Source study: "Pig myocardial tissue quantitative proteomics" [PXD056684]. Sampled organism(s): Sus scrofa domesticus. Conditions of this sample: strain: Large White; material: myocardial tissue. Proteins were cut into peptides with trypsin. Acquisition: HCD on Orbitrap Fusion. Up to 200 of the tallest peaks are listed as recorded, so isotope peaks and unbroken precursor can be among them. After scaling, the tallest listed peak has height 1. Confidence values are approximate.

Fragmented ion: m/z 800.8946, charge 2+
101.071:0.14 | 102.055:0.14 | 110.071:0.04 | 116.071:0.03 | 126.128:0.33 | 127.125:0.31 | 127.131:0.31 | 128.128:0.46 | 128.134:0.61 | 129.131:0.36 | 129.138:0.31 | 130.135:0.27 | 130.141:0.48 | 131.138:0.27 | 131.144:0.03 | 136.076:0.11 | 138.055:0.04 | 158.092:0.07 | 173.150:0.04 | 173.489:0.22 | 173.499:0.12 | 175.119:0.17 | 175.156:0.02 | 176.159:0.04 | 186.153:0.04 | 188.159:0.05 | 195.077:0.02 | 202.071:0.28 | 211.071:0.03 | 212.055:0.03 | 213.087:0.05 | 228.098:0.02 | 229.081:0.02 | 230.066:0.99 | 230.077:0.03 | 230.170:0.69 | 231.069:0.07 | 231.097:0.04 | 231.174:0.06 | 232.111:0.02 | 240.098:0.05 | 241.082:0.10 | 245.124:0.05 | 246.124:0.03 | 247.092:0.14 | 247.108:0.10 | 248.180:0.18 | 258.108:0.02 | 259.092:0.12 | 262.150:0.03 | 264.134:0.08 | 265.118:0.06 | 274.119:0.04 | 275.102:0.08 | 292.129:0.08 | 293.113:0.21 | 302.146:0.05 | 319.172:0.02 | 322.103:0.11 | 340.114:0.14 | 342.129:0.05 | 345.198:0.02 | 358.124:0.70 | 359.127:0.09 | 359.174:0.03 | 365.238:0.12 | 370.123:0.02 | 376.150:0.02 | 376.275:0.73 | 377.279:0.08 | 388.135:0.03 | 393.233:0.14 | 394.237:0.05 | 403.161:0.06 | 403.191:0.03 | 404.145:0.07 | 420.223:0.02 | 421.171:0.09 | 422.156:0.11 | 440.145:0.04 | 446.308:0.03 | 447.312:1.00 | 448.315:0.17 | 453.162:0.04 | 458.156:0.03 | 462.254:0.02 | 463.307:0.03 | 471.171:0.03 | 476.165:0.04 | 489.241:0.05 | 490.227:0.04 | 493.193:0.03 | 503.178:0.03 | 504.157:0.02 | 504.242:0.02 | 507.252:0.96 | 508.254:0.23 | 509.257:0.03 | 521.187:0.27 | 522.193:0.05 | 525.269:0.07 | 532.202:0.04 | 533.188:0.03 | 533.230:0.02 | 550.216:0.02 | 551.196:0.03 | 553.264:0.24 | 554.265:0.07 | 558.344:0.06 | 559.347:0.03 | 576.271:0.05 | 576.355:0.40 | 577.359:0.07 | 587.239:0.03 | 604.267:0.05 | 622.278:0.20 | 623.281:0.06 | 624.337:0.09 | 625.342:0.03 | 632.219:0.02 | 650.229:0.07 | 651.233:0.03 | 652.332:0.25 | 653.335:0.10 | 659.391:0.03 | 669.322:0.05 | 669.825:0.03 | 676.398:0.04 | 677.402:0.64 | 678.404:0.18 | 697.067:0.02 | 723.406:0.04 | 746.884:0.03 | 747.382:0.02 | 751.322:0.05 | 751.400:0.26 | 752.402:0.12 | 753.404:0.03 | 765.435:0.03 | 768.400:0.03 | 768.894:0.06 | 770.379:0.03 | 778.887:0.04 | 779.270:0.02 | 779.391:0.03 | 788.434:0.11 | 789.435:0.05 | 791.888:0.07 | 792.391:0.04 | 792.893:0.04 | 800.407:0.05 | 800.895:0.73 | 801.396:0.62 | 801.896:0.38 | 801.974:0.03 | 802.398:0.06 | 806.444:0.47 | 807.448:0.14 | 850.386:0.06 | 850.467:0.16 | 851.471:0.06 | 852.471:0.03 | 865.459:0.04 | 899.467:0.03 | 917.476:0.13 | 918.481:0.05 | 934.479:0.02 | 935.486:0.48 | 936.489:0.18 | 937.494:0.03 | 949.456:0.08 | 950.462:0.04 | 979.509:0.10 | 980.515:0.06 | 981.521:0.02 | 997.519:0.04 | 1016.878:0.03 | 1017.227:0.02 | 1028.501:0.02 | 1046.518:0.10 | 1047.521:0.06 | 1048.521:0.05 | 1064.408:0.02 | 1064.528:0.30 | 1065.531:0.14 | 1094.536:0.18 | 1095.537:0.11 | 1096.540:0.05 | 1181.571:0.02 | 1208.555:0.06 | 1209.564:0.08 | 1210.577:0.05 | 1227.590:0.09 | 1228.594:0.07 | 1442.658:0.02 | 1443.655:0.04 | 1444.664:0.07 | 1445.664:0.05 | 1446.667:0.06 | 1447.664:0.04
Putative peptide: [+229.1629]-YC[+57.0215]VVVEN[+0.9840]STGSR - firm, 99%
Modifications: a TMT 6/10/11-plex tag on the N-terminus, carbamidomethylation on C2 and deamidation on N7; Chemical formula: C64[13C]4H110N17[15N]O24S; Matched intensity: 47%; Backbone bonds with an ion: 11 of 11; Neutral mass: 1599.775 Da; Order not fixed by the main ion series: none
Marked peaks: 175.119 y1, 262.150 y2, 319.172 y3, 420.223 y4, 507.252 y5, 622.278 y6, 751.322 y7, 850.386 y8, 949.456 y9, 1208.555 y11, 393.233 b1, 553.264 b2, 652.332 b3, 751.400 b4, 850.467 b5, 979.509 b6, 1094.536 b7, 1181.571 b8, 158.092 y1-NH3, 245.124 y2-NH3, 302.146 y3-NH3, 403.191 y4-NH3, 489.241 y5-H2O, 490.227 y5-NH3, 604.267 y6-H2O, 365.238 a1, 525.269 a2, 624.337 a3, 723.406 a4, 791.888 precursor-H2O++, 800.895 precursor++, 359.174 internal-C[+57.0215]VV, 102.055 Imm-E, 136.076 Imm-Y, 230.170 intact tag, 126.128 reporter ion, 127.125 reporter ion, 127.131 reporter ion, 128.128 reporter ion, 128.134 reporter ion, 129.131 reporter ion, 129.138 reporter ion, 130.135 reporter ion, 130.141 reporter ion, 131.138 reporter ion, 131.144 reporter ion, 231.174 intact tag isotope, 394.237 b1 isotope, 508.254 y5 isotope, 509.257 y5 2nd isotope, 554.265 b2 isotope, 623.281 y6 isotope, 625.342 a3 isotope, 653.335 b3 isotope, 752.402 b4 isotope, 753.404 b4 2nd isotope, 792.391 precursor-H2O++ isotope, 792.893 precursor-H2O++ 2nd isotope, 801.396 precursor++ isotope, 801.896 precursor++ 2nd isotope, 802.398 precursor++ 3rd isotope, 851.471 b5 isotope, 852.471 b5 2nd isotope, 950.462 y9 isotope, 980.515 b6 isotope, 981.521 b6 2nd isotope, 1095.537 b7 isotope, 1096.540 b7 2nd isotope, 1209.564 y11 isotope, 1210.577 y11 2nd isotope